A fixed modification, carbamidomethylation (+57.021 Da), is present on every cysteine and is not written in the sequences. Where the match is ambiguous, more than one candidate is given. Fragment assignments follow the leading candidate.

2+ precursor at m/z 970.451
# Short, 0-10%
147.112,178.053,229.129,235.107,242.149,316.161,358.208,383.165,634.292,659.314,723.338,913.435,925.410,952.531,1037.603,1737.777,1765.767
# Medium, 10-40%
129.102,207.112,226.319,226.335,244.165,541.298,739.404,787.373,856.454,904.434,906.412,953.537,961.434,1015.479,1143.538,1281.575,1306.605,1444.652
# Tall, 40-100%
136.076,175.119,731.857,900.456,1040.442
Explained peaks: 175.12 is y1 +R, 659.31 is y5, 787.37 is y7 +GA, 900.46 is y8 +L, 1015.48 is y9 +D, 1143.54 is y10 +Q, 1306.61 is y11 +Y, 731.86 is y12++ +R, 235.11 is b2 +AY, 634.29 is b5 +QDR, 925.41 is b7 +YQ, 1040.44 is b8 +D, 1281.58 is b11 +LGA, 1444.65 is b12 +Y, 1765.77 is b15 +YSA, 229.13 is y2-NH3, 316.16 is y3-NH3, 723.34 is y12-NH3++, 207.11 is a2, 1737.78 is a15, 961.43 is precursor-H2O++, 242.15 is int LGA, 136.08 is immonium Y
Top candidate: AYQDRYQDLGAYYSAR - confident
Monoisotopic mass: 1938.8860 Da | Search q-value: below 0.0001 | Source protein: NADH dehydrogenase [ubiquinone] 1 beta subcomplex subunit 10 (Ndufb10, A6HCX0) | Location: 138-153 | Organism: Rattus norvegicus | Precursor neutral mass: 1938.887 Da | Order not shown by the fragments: A1-Y2, Q3-D4, G10-A11, Y13-A15

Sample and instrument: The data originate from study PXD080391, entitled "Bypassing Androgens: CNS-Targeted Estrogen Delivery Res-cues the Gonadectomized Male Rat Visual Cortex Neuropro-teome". Sample origin: Rattus norvegicus. Recorded for this sample: strain: Brown Norway; material: visual cortex. The digestion used trypsin. The instrument used was Orbitrap Exploris 480.